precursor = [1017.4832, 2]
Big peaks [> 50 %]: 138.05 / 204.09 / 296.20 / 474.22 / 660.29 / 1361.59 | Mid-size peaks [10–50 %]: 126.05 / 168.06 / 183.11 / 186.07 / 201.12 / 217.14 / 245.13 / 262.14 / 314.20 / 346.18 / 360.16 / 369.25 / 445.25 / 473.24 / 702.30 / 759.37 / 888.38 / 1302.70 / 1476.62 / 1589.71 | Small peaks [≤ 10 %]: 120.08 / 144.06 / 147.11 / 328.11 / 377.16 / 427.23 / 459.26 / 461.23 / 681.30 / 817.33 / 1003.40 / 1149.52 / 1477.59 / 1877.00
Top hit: VTLMLDPDNEFVWPDDK - very high, 99%
Mods: none; Formula: C92H136N20O30S; Precursor mass error: +3.3 ppm; Intensity explained: 62%; Backbone bonds with an ion: 12 of 16; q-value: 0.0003; Protein: NAD(P)H-quinone oxidoreductase subunit M, chloroplastic (AXG93_4776s1130, A0A176VSD7); Location: 151-167; Measured neutral mass: 2032.952 Da; Order not shown by the fragments: V1-T2, P7-D8, N9-F11
Identified fragments:
y4	474.22
y11	1361.59
b3-18	296.20
y5	660.29
b3	314.20
y12	1476.62
y13	1589.71
y2	262.14
b4	445.25
int LM	245.13
int TLM	346.18
b2	201.12
int LM-28	217.14
y6	759.37
int MLD	360.16
int PDNEFV	702.30
int LMLD	473.24
b2-18	183.11
y1	147.11
int DPD	328.11
y3	377.16
imm(F)	120.08
y11^2	681.30
b4-18	427.23
int TLML	459.26
y9	1149.52

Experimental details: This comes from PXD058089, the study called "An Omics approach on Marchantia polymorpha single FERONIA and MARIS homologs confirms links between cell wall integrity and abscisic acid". The sample was sourced from Marchantia polymorpha. The sample: run type: fraction series; material: thallus with rhizoids; pooled conditions: Tak-1, Tak-2, Mpfer-1, Mpmri-1; extract: strong cation exchange fractionation; fraction: SCX fraction 5. The digesting enzyme was trypsin. Mass spectrometer Q Exactive Plus, fragmentation HCD.